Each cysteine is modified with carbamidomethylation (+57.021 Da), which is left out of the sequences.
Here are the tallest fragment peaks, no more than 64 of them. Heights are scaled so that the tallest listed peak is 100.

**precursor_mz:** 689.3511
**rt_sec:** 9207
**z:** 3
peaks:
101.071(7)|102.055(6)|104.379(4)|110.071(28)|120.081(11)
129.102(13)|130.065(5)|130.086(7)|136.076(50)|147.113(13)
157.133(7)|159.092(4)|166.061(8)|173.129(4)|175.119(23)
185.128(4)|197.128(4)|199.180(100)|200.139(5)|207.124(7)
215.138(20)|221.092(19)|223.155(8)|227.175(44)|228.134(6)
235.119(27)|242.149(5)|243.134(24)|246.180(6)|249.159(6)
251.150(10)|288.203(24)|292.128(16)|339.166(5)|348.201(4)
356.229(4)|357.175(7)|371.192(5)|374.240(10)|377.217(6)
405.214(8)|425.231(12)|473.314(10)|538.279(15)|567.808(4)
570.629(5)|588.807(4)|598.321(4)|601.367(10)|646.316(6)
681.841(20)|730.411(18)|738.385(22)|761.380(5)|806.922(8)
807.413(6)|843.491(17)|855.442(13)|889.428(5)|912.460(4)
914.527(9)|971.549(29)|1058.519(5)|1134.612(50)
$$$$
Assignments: 102.055 imm. E, 110.071 imm. H, 120.081 imm. F, 159.092 imm. W, 175.119 y1, 215.138 a2, 243.134 b2, 288.203 y2, 339.166 b3-18, 348.201 int. PHL, 357.175 b3, 425.231 y6^2+, 538.279 y8^2+, 570.629 y13^3+, 588.807 y9^2+, 681.841 y10^2+, 738.385 y11^2+, 806.922 y12^2+, 855.442 y13^2+, 912.460 y14^2+, 1058.519 y8-17
Peptide call: LENPHLWTPEFREEIR, secure, 99%
PTMs: none; Error: -3.2 ppm; Intensity explained: 31%; Stretches of unproven order: L1-E2, P9-E10, F11-E14

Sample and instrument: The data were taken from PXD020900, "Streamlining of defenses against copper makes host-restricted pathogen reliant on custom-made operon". Species: Bordetella bronchiseptica. Sample details: material: cells; medium: Stainer-Scholte medium. Cleaved with trypsin. What were the spectra measured on? Q Exactive.